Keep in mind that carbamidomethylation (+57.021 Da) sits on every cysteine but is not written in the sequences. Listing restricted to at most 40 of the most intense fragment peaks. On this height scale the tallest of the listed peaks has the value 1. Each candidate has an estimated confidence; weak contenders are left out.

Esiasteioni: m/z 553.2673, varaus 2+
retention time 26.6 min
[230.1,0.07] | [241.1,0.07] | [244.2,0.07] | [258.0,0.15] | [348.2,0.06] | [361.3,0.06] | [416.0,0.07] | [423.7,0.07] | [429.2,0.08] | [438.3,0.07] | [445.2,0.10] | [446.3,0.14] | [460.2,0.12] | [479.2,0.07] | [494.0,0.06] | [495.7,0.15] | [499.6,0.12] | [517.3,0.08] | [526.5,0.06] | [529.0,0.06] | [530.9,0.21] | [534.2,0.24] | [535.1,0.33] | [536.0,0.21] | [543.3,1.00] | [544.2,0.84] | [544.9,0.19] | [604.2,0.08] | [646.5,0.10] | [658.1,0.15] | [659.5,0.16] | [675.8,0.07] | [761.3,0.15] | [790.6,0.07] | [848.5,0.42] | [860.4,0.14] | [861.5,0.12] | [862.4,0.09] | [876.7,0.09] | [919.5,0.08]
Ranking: {"WASN[Deamidated]GETALR": "firm"}
PTMs: deamidation on N4; Elemental formula: C47H72N14O17; Theoretical neutral mass: 1104.5200 Da; Matched intensity: 19%; Bond coverage: 5 of 9; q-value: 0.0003; Observed mass: 1104.520 Da; Order not fixed by the main ion series: E6-R10
Peak assignments: 646.5 y6+, 761.3 y7+, 848.5 y8+, 919.5 y9+, 258.0 b2+, 517.3 b5+, 241.1 b2-NH3+, 230.1 a2+, 460.2 b4+ or y4+

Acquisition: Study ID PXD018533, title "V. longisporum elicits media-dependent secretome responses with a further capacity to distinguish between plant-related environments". The material is from Verticillium longisporum. Sample details: strain: Vl43; material: culture supernatant (exoproteome); medium: simulated xylem medium; time: 4 days in test medium after 4 days pre-culture. Enzyme used for proteolysis: trypsin. Which instrument and fragmentation? LTQ Orbitrap Velos and CID. Low-resolution MS/MS; allow 0.5 m/z on fragment masses.